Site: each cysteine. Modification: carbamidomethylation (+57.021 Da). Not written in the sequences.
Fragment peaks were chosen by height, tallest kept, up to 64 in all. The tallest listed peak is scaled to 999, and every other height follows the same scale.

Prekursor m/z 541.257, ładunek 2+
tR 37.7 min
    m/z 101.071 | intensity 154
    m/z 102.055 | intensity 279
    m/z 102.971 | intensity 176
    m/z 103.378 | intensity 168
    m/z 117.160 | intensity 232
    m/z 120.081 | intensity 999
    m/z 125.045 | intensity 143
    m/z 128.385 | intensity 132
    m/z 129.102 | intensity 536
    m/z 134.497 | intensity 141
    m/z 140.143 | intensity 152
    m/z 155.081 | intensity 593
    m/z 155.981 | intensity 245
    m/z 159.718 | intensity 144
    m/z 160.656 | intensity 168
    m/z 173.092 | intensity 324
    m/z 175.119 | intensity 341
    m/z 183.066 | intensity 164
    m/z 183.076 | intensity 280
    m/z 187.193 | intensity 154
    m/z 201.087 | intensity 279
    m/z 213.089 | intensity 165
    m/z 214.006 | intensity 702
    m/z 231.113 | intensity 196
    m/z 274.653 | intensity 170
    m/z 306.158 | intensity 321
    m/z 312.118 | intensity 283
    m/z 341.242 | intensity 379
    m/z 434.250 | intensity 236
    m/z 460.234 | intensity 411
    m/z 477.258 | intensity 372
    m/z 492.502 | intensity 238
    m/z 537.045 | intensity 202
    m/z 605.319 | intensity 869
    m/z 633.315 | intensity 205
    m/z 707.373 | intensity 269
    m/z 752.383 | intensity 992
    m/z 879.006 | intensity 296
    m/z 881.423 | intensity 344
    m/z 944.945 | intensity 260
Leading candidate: EAEFQK(carb)MR - 90%
Modifications: carbamylation on K6 | Chemical formula: C45H72N14O15S | Monoisotopic mass: 1080.5022 Da | Cleavages seen: 6 of 7 | Precursor neutral mass: 1080.499 Da | Order not shown by the fragments: E1-A2
Peak annotations: 120.081 is imm(F), 752.383 is y5+, 605.319 is y4+, 460.234 is y3-NH3+, 477.258 is y3+, 881.423 is y6+, 175.119 is y1+, 173.092 is a2+, 306.158 is y2+, 312.118 is b3-H2O+, 183.076 is b2-H2O+, 102.055 is a1+, 201.087 is b2+, 101.071 is imm(Q)

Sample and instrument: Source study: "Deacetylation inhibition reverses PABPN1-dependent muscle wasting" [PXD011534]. Sample origin: Mus musculus. Sample details: genotype: PABPN1 knockdown (shRNA); extract: acetyl-lysine peptide enrichment. Cleavage enzyme: trypsin. Instrument for these spectra: Q Exactive.